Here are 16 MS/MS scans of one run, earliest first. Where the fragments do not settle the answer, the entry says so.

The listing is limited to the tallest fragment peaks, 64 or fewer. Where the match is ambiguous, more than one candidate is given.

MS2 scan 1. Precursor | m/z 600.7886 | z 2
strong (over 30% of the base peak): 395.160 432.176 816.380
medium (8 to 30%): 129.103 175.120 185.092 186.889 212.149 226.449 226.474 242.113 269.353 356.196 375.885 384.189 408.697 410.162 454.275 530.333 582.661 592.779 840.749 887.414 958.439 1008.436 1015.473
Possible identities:
1) SPGAAPVDDSQR isolated at M+1 (highly likely, 85%)
Precursor neutral mass: 1199.563 Da (M+1 peak)
Peak labels:
y1 +R 175.120
y7 816.380
y7^2 408.697
y8 +A 887.414
y10 +GA 1015.473
b2 +SP 185.092
b3 +G 242.113
b5 +AA 384.189
b11-NH3 1008.436

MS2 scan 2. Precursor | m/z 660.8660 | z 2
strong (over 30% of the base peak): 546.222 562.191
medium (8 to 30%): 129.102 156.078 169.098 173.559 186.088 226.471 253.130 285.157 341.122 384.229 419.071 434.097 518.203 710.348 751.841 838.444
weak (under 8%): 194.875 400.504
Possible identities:
1) GQVVVKPGTTTPH (almost certain, 99%)
Precursor neutral mass: 1319.717 Da
Peak labels:
y1 +H 156.078
y2 +P 253.130
y7 710.348
y8 +K 838.444
b2 +GQ 186.088
b3 +V 285.157
b4 +V 384.229

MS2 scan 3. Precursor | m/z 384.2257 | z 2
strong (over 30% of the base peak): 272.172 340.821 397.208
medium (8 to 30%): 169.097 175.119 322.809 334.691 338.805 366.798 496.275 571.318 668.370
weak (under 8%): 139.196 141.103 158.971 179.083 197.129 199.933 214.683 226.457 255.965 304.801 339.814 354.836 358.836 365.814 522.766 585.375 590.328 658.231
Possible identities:
1) VPALDPR (highly likely, 95%)
Precursor neutral mass: 766.437 Da
Peak labels:
y1 +R 175.119
y2 +P 272.172
y5 +ALD 571.318
y6 +P 668.370
y6^2 334.691
b2 +VP 197.129
b5 +ALD 496.275
int(PALD) 397.208

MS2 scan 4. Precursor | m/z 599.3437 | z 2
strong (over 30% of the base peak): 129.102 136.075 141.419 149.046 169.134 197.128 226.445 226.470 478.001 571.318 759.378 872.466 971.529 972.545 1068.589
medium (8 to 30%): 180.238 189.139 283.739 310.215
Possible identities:
1) KPVIGMPTTPR isolated at M+1 (almost certain, 99%)
Precursor neutral mass: 1196.673 Da (M+1 peak)
Peak labels:
y5 571.318
y7 +GM 759.378
y8 +I 872.466
y9 +V 971.529
y10 +P 1068.589

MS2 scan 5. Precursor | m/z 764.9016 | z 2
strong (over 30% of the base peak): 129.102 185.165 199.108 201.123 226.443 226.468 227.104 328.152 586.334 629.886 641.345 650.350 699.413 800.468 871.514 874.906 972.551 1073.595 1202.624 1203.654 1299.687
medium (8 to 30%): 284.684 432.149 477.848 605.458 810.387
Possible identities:
1) EVPETTATINTPVR isolated at M+1 (almost certain, 99%)
Precursor neutral mass: 1527.789 Da (M+1 peak)
Peak labels:
y5 586.334
y6 +I 699.413
y7 +T 800.468
y8 +A 871.514
y9 +T 972.551
y10 +T 1073.595
y11 +E 1202.624
y12 +P 1299.687
y12^2 650.350
y12-H2O^2 641.345
a2 201.123
int(TP) 199.108
int(PE) 227.104
int(PET) 328.152

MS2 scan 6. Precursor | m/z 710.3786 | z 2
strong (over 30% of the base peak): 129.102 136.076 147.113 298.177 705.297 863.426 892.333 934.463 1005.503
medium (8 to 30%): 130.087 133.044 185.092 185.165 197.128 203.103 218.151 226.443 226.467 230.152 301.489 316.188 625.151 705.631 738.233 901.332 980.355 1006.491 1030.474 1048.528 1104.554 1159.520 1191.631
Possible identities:
1) TTIVAAPASDAAGFK (highly likely, 90%)
Precursor neutral mass: 1418.743 Da
Peak labels:
y1 +K 147.113
y9 863.426
y10 +A 934.463
y11 +A 1005.503
y12 +V 1104.554
b2 +TT 203.103
b3 +I 316.188
y1-H2O 129.102
y1-NH3 130.087
b2-H2O 185.092
b3-H2O 298.177

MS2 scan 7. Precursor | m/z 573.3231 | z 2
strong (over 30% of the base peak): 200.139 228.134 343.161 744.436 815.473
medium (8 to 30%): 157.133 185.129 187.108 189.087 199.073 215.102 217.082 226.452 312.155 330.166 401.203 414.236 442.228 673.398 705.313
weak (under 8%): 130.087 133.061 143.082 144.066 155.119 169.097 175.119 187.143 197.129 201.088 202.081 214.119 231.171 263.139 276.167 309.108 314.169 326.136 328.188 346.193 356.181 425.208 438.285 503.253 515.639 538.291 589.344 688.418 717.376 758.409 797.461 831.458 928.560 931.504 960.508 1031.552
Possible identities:
1) DTIAATGNILR isolated at M+1 (almost certain, 99%)
Precursor neutral mass: 1144.632 Da (M+1 peak)
Peak labels:
y1 +R 175.119
y6 673.398
y7 +A 744.436
y8 +A 815.473
y9 +I 928.560
b2 +DT 217.082
b3 +I 330.166
b4 +A 401.203
y8-H2O 797.461
b2-H2O 199.073
b3-H2O 312.155
a2 189.087

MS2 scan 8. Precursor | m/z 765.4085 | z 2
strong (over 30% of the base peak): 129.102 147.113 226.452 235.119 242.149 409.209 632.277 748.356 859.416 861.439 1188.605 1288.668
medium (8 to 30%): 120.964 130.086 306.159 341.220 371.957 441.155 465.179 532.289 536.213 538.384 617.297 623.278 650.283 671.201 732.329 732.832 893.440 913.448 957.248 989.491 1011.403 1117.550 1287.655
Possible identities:
1) IQVAQQLTDAAASGR isolated at M+1 (almost certain, 99%)
Precursor neutral mass: 1528.802 Da (M+1 peak)
Peak labels:
y6 532.289
y8 +TD 748.356
y9 +L 861.439
y10 +Q 989.491
y11 +Q 1117.550
y12 +A 1188.605
y13 +V 1287.655
b2 +IQ 242.149
b3 +V 341.220
y13 M+1 1288.668

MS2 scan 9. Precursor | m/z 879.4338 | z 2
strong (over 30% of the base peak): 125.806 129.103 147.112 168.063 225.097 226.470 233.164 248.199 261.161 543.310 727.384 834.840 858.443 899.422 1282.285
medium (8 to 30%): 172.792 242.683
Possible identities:
1) FIISHEGDPMSPEGIK isolated at M+1 (highly likely, 90%)
Precursor neutral mass: 1756.853 Da (M+1 peak)
Peak labels:
y1 +K 147.112
y5 543.310
y8 +PMS 858.443
b2 +FI 261.161
b6 727.384
b8 +GD 899.422
y1-H2O 129.103
a2 233.164
int(SH) 225.097

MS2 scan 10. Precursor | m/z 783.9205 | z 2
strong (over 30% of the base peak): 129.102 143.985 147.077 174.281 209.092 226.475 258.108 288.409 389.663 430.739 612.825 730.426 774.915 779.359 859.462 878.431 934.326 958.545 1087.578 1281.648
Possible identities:
1) ALTGHEVEPTLIMR (highly likely, 90%)
Precursor neutral mass: 1565.826 Da
Peak labels:
y6 730.426
y7 +E 859.462
y8 +V 958.545
y9 +E 1087.578
y10^2 +H 612.825
y11 +G 1281.648
precursor-H2O^2 774.915

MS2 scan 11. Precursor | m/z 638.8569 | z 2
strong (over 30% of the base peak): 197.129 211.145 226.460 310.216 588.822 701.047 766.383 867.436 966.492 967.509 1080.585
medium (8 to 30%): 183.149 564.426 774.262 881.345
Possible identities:
1) VPLVTGFQTASR isolated at M+1 (highly likely, 90%)
Precursor neutral mass: 1275.699 Da (M+1 peak)
Peak labels:
y7 766.383
y8 +T 867.436
y9 +V 966.492
y11^2 +PL 588.822
b2 +VP 197.129
b3 +L 310.216
int(PL-CO) 183.149
int(PL) 211.145

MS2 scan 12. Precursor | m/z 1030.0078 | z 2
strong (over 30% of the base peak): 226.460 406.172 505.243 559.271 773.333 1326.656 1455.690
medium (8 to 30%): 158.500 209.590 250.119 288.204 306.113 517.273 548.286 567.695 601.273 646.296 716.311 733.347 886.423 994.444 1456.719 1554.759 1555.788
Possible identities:
1) NYQVVEPELQQVN(+0.98)GGDIR (more likely than not, 80%)
Precursor neutral mass: 2058.001 Da
Peak labels:
y2 +IR 288.204
y5 +GGD 517.273
y12 1326.656
y13 +E 1455.690
y14 +V 1554.759
b3 +NYQ 406.172
b4 +V 505.243
b6 +VE 733.347
b6-NH3 716.311
a2 250.119

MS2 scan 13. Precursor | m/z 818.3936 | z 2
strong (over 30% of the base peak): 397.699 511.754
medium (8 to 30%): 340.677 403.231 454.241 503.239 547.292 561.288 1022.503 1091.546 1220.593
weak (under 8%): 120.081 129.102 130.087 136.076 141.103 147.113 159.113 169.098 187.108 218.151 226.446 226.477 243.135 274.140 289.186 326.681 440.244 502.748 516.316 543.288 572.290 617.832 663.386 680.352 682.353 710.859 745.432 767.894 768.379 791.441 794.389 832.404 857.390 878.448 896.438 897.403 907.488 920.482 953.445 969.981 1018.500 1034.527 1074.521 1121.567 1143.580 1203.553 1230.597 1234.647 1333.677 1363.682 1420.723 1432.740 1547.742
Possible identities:
1) SVSMSPDDAPSVIAMK isolated at M+1 (more likely than not, 80%)
Precursor neutral mass: 1634.773 Da (M+1 peak)
Peak labels:
y1 +K 147.113
y7 745.432
y11 1143.580
y11^2 572.290
y12 +S 1230.597
y15 +VSM 1547.742
b2 +SV 187.108
b3 +S 274.140
y1-H2O 129.102
y1-NH3 130.087
b2-H2O 169.098
a2 159.113

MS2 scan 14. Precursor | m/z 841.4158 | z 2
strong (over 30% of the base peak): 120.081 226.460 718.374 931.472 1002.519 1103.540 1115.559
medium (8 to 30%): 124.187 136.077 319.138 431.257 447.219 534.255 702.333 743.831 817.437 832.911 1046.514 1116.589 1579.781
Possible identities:
1) MGTEFLANVGTENVAK isolated at M+1 (highly likely, 90%)
Precursor neutral mass: 1680.817 Da (M+1 peak)
Peak labels:
y4 431.257
y7 +GTE 718.374
y8 +V 817.437
y9 +N 931.472
y10 +A 1002.519
b11-H2O 1103.540
imm. F 120.081

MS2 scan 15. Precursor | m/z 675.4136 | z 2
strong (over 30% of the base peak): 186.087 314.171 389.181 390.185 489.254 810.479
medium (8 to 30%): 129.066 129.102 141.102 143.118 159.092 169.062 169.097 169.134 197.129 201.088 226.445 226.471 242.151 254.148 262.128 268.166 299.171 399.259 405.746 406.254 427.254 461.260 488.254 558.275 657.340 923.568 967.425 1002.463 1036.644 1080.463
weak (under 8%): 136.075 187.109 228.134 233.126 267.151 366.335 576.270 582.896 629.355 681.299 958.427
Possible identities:
1) AELIIPAELKPR (about even, 55%)
Precursor neutral mass: 1348.813 Da
Peak labels:
y7 810.479
y7^2 405.746
y8 +I 923.568
y9 +I 1036.644
b2 +AE 201.088
b3 +L 314.171
b4 +I 427.254
a4 399.259

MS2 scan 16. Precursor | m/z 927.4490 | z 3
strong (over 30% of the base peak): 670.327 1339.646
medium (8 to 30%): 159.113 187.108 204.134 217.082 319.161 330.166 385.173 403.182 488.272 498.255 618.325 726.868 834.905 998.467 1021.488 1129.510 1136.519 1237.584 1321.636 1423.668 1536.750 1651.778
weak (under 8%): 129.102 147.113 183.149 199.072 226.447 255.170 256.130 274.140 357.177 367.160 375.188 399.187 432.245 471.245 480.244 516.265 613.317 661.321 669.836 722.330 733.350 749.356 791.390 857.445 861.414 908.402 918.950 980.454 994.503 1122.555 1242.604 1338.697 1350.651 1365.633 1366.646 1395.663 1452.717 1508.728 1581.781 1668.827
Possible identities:
1) YYLGSAHYRSMLEFSETALQDAVK isolated at M+1 (less likely, 35%)
Precursor neutral mass: 2779.325 Da (M+1 peak)
Peak labels:
y1 +K 147.113
y3^2 +AV 159.113
y4 +D 432.245
y14 1581.781
y14^2 791.390
y15 +S 1668.827
y15^2 834.905
y17^2 +YR 994.503
y1-H2O 129.102
y15-NH3 1651.778

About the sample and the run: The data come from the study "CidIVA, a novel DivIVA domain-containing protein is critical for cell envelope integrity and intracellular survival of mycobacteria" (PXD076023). Sample details: organism: Mycobacterium smegmatis; material: cell lysate immunoprecipitate; treatment: anti-FLAG pull-down; time: 12 h growth. Protease: trypsin. Spectra were acquired by HCD fragmentation; the instrument was orbitrap.